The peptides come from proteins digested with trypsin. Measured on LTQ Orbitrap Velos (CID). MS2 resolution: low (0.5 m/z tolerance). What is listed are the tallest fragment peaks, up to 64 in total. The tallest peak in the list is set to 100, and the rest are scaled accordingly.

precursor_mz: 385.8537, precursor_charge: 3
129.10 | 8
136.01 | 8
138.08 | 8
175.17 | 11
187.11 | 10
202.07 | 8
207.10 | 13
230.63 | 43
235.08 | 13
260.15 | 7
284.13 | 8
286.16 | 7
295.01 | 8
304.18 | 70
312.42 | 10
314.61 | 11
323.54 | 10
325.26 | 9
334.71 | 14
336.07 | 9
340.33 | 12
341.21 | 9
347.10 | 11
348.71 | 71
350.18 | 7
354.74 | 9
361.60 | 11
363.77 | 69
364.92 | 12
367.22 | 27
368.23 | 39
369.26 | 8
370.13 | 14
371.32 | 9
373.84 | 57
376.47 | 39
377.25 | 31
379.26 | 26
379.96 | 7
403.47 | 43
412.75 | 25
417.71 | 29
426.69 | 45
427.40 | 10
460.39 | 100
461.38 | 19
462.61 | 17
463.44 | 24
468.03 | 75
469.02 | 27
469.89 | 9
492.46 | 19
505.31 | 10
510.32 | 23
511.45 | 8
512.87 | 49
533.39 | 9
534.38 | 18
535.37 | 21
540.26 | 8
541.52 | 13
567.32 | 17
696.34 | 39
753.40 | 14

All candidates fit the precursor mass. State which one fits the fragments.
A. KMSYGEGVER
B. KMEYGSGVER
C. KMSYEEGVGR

It's A: KMSYGEGVER. The b and y ion matches total 18 for A, 12 for B and 7 for C.

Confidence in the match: 0.99
Identified fragments: y1 at 175.17, y2 at 304.18, y3 at 403.47, y3^2+ at 202.07, y4 at 460.39, b2 at 260.15, b3 at 347.10, b4 at 510.32, b5 at 567.32, b5^2+ at 284.13, b6 at 696.34, b6^2+ at 348.71, b7 at 753.40, b8^2+ at 426.69, b7-H2O^2+ at 368.23, precursor-H2O^3+ at 379.96, imm(Y) at 136.01, y4 isotope at 461.38, b4 isotope at 511.45